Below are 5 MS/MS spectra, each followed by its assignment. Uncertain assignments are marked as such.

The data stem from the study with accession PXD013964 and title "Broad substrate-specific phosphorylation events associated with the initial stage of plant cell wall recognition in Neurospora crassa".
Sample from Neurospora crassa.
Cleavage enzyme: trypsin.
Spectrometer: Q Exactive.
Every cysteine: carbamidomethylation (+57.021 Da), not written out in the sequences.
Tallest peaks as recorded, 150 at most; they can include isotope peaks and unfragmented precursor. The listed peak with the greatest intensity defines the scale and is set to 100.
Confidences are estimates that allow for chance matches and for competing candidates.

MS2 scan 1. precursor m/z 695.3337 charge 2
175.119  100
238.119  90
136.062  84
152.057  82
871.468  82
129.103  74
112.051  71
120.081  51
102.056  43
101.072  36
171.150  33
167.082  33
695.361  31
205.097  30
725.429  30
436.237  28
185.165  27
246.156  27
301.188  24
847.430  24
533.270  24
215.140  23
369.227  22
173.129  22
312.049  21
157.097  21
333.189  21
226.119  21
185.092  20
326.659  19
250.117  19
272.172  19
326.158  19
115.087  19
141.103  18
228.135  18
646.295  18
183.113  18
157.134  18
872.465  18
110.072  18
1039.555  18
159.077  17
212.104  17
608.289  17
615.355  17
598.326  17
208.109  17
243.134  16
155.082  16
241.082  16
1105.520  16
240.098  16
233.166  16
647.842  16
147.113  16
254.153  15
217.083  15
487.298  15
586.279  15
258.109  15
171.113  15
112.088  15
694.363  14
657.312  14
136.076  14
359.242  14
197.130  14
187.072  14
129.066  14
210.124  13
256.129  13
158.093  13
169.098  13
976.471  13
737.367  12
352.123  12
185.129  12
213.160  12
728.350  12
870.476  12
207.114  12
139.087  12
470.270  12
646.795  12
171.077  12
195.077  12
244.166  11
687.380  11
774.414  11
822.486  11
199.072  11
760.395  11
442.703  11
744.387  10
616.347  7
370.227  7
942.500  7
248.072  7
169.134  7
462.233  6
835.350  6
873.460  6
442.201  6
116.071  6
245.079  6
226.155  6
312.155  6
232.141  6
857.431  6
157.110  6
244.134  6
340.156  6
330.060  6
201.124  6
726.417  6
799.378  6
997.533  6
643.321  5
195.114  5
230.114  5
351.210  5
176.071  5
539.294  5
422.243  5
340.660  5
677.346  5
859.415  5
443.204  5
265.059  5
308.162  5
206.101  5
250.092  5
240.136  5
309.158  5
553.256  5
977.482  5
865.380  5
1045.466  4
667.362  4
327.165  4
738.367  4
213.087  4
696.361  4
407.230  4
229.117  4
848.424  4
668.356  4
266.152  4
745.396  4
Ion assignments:
  101.072 immonium Q
  102.056 immonium E
  112.088 immonium R-NH3
  129.103 a2
  139.087 b2-H2O
  157.097 b2
  157.110 y1-H2O
  158.093 y1-NH3
  175.119 y1
  232.141 y2
  333.189 y3
  462.233 y4
  533.270 y5
  553.256 y10²⁺
  608.289 y11-H2O²⁺
  760.395 y7
  847.430 y8
  976.471 y9
  977.482 y9 M+1
  1105.520 y10
Matches: {"GVQEESNLAETGR": "confident, 99%"}
Matched intensity: 19%
Neutral mass: 1388.653 Da

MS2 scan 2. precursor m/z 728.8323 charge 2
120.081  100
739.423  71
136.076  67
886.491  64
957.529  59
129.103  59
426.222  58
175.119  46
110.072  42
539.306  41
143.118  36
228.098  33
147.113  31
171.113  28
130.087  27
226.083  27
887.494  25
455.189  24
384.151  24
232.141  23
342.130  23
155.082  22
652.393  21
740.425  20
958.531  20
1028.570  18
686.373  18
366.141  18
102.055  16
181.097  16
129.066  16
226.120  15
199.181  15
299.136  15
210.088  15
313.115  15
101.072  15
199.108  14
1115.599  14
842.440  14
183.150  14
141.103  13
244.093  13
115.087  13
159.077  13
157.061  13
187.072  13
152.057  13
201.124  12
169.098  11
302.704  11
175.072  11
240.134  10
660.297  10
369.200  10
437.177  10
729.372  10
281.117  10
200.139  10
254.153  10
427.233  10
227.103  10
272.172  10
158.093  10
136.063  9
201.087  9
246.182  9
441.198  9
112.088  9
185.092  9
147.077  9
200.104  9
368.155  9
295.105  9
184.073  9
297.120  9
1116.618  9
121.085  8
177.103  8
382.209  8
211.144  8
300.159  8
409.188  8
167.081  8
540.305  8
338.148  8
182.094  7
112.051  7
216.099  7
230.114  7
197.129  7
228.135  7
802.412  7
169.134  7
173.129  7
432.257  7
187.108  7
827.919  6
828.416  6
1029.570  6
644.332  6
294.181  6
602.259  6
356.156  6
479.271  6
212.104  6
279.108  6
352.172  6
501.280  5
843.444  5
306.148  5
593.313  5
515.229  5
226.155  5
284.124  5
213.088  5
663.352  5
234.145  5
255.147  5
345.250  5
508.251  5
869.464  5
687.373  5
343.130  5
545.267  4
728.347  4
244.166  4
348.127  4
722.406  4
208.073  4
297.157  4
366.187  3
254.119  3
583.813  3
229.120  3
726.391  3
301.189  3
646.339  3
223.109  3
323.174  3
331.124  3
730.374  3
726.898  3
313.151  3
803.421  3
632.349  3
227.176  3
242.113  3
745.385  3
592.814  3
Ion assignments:
  110.072 immonium H
  112.088 immonium R-NH3
  120.081 immonium F
  121.085 immonium F M+1
  147.077 a2
  157.061 b2-H2O
  158.093 y1-NH3
  175.072 b2
  175.119 y1
  212.104 internal-SAA-H2O
  230.114 internal-SAA
  232.141 y2
  244.093 b3-H3PO4
  306.148 internal-AFS
  331.124 b4-H3PO4
  352.172 y3-NH3
  369.200 y3
  426.222 y4
  479.271 y9²⁺
  539.306 y5
  540.305 y5 M+1
  592.814 y12-H3PO4²⁺
  652.393 y6
  739.423 y7
  740.425 y7 M+1
  869.464 y8-NH3
  886.491 y8
  887.494 y8 M+1
  957.529 y9
  958.531 y9 M+1
  1028.570 y10
  1029.570 y10 M+1
  1115.599 y11
Matches: {"SSS[+79.9663]SAAFSLLGHGR": "leaning, 65%", "S[+79.9663]SSSAAFSLLGHGR": "doubtful, 15%", "SS[+79.9663]SSAAFSLLGHGR": "doubtful, 15%"}
The doubt is over which residue is modified.
Neutral mass: 1455.650 Da

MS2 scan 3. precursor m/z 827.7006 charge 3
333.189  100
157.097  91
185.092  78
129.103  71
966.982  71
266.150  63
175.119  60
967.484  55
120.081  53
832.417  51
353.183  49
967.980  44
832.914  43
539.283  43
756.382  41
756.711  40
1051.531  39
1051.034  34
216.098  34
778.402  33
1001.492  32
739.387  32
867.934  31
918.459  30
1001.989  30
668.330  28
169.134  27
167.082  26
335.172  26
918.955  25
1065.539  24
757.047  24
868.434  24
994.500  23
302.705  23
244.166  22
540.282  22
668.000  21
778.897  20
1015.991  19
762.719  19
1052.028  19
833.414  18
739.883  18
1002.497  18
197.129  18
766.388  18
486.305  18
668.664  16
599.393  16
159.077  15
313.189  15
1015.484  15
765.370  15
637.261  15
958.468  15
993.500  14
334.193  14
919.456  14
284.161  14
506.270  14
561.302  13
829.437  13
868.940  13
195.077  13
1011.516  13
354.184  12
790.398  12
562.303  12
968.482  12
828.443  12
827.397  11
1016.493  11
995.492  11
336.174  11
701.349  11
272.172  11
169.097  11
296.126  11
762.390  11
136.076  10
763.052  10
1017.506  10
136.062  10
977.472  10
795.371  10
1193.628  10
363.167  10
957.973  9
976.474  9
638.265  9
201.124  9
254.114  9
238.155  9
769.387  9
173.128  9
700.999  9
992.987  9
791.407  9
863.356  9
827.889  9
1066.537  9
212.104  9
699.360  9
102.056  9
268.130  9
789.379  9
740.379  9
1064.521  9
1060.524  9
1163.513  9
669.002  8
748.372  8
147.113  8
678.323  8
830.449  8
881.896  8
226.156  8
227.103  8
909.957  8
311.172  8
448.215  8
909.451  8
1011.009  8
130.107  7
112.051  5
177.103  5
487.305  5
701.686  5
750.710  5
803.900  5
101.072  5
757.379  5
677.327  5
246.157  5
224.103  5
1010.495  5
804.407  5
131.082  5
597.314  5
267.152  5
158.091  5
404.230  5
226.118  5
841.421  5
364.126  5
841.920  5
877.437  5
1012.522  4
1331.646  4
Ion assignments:
  101.072 immonium Q
  102.056 immonium E
  120.081 immonium F
  131.082 internal-SA-CO
  157.097 a2
  158.091 y1-NH3
  159.077 internal-SA
  167.082 b2-H2O
  169.097 internal-AP
  169.134 internal-PV-CO
  175.119 y1
  185.092 b2
  197.129 internal-PV
  216.098 y4-NH3²⁺
  246.157 y2
  266.150 b3-H2O
  267.152 b3-H2O M+1
  284.161 b3
  333.189 y3
  334.193 y3 M+1
  353.183 b4-H3PO4
  354.184 b4-H3PO4 M+1
  364.126 internal-PVS[+79.9663]
  448.215 y4
  506.270 y9-H3PO4²⁺
  561.302 y5
  739.387 y13-H3PO4²⁺
  739.883 y13-H3PO4²⁺ M+1
  740.379 y13-H3PO4²⁺ M+2
  803.900 y14-H3PO4²⁺
  804.407 y14-H3PO4²⁺ M+1
  832.417 y15-H3PO4²⁺
  832.914 y15-H3PO4²⁺ M+1
  833.414 y15-H3PO4²⁺ M+2
  867.934 y16-H3PO4²⁺
  868.434 y16-H3PO4²⁺ M+1
  868.940 y16-H3PO4²⁺ M+2
  918.459 y17-H3PO4²⁺
  918.955 y17-H3PO4²⁺ M+1
  919.456 y17-H3PO4²⁺ M+2
  966.982 y18-H3PO4²⁺
  967.484 y18-H3PO4²⁺ M+1
  967.980 y18-H3PO4²⁺ M+2
  968.482 y18-H3PO4²⁺ M+3
  1163.513 y10-NH3
Matches: {"SPVS[+79.9663]PTAGEFTFAPRQS[+79.9663]LDSAR": "fairly confident, 85%", "S[+79.9663]PVSPTAGEFTFAPRQS[+79.9663]LDSAR": "doubtful, 10%"}
The doubt is over which residue is modified.
Matched intensity: 46%
Neutral mass: 2480.080 Da

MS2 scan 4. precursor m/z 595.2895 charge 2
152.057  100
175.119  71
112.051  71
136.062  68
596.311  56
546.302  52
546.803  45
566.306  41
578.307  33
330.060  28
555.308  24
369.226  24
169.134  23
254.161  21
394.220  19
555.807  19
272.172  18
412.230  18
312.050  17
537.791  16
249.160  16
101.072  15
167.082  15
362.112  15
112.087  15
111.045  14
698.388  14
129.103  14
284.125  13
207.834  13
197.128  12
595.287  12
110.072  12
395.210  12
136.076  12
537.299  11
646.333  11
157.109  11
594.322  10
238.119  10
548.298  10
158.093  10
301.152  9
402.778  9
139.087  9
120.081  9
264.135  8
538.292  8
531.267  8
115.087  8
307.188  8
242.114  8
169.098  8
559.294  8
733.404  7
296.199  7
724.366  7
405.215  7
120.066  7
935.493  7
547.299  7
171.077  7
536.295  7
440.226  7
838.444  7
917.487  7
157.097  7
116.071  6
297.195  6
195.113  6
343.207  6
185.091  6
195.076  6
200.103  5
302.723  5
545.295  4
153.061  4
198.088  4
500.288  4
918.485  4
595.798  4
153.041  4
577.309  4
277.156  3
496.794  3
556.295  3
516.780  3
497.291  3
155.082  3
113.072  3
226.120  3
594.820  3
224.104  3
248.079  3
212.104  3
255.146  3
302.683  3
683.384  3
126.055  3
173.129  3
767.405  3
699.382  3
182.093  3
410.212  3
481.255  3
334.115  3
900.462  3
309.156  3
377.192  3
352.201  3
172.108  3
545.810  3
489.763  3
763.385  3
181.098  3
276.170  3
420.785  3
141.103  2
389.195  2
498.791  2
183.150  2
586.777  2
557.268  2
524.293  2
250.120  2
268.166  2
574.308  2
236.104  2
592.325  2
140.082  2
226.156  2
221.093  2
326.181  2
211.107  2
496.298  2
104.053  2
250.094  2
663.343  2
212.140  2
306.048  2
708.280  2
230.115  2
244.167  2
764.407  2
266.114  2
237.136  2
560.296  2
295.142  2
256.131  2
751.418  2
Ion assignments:
  112.087 immonium R-NH3
  157.109 y1-H2O
  158.093 y1-NH3
  175.119 y1
  237.136 b2-NH3
  254.161 b2
  307.188 b3-H2O
  394.220 b4-H3PO4
  500.288 y4
  546.302 p-H3PO4²⁺
  546.803 p-H3PO4²⁺ M+1
  586.777 p-NH3²⁺
  592.325 b6-H3PO4
  595.287 p²⁺
  698.388 y6
  767.405 y7-H3PO4
  838.444 y8-H3PO4
  917.487 b9-H3PO4
  918.485 b9-H3PO4 M+1
  935.493 y9-H3PO4
Matches: {"RPAS[+79.9663]PTPIDR": "tentative, 60%", "RPASPT[+79.9663]PIDR": "doubtful, 35%"}
The doubt is over which residue is modified.
Neutral mass: 1188.564 Da

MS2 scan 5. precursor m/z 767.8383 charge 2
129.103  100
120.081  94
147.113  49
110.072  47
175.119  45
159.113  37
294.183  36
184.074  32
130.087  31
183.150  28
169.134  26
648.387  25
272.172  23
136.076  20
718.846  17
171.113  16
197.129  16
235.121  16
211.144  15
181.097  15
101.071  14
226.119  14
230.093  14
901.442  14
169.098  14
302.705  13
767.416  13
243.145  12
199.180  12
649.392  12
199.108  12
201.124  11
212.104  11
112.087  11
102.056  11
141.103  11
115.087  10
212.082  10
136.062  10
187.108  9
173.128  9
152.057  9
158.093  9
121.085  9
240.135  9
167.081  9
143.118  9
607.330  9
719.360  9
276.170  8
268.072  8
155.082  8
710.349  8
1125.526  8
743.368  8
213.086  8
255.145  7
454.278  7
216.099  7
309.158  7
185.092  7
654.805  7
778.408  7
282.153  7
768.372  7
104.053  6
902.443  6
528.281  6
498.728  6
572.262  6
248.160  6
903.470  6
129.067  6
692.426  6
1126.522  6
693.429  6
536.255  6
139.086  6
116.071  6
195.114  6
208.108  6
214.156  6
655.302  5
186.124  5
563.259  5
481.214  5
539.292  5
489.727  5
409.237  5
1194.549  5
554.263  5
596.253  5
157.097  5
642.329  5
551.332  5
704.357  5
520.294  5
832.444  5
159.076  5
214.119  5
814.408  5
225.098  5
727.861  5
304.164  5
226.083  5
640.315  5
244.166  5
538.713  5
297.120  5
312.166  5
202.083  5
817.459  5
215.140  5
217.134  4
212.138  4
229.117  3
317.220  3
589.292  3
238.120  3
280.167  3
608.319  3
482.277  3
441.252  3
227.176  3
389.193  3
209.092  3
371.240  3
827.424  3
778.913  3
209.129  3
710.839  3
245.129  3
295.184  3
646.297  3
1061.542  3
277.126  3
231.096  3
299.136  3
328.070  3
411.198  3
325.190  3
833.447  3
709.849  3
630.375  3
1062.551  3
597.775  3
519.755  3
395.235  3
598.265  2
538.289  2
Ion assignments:
  110.072 immonium H
  120.081 immonium F
  121.085 immonium F M+1
  129.103 y1-H2O
  130.087 y1-NH3
  147.113 y1
  226.119 b2-NH3
  243.145 b2
  276.170 y2-H2O
  294.183 y2
  295.184 y2 M+1
  312.166 b3-H3PO4
  441.252 y3
  498.728 b10-H3PO4²⁺
  519.755 y9²⁺
  528.281 y4
  536.255 b5-H3PO4
  538.713 b10-H2O²⁺
  554.263 y10-H2O²⁺
  563.259 y10²⁺
  572.262 b11-H3PO4²⁺
  597.775 y11-H3PO4²⁺
  642.329 y5
  654.805 y12-H3PO4²⁺
  655.302 y12-H3PO4²⁺ M+1
  718.846 p-H3PO4²⁺
  743.368 y6
  814.408 y7
  901.442 y8
  902.443 y8 M+1
  1125.526 y10
  1126.522 y10 M+1
  1194.549 y11-H3PO4
Matches: {"KNS[+79.9663]SHSATNSFFK": "tentative, 55%", "KNSS[+79.9663]HSATNSFFK": "tentative, 45%"}
The doubt is over which residue is modified.
Neutral mass: 1533.662 Da